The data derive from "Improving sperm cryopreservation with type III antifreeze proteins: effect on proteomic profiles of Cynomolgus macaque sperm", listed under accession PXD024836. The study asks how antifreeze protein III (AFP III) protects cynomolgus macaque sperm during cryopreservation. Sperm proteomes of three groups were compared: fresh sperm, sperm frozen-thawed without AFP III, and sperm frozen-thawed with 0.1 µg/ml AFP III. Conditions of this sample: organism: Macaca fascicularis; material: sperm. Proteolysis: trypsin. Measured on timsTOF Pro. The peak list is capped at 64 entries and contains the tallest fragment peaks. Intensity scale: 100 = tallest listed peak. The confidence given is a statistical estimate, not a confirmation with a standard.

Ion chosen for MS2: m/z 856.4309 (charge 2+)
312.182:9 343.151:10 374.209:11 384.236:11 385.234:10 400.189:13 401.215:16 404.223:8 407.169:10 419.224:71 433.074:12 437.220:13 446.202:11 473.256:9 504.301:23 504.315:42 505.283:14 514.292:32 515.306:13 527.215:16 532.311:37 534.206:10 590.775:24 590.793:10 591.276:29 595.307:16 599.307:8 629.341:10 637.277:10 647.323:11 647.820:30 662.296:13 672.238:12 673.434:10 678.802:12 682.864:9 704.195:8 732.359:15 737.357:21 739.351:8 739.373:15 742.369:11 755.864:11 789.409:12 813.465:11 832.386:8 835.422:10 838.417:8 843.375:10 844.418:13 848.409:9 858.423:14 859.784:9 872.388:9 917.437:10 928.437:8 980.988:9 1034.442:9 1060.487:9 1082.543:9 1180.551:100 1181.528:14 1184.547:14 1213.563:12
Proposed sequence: FTLGLPTGSTPLGC(+57.02)YK
Conf.: moderate, 70%
Interpreted peaks: 401.215 (b4-H2O); 419.224 (b4); 504.315 (a5); 514.292 (b5-H2O); 527.215 (y4); 532.311 (b5); 590.793 (y11^2); 647.323 (y12^2); 737.357 (y6); 838.417 (y7); 1180.551 (y11)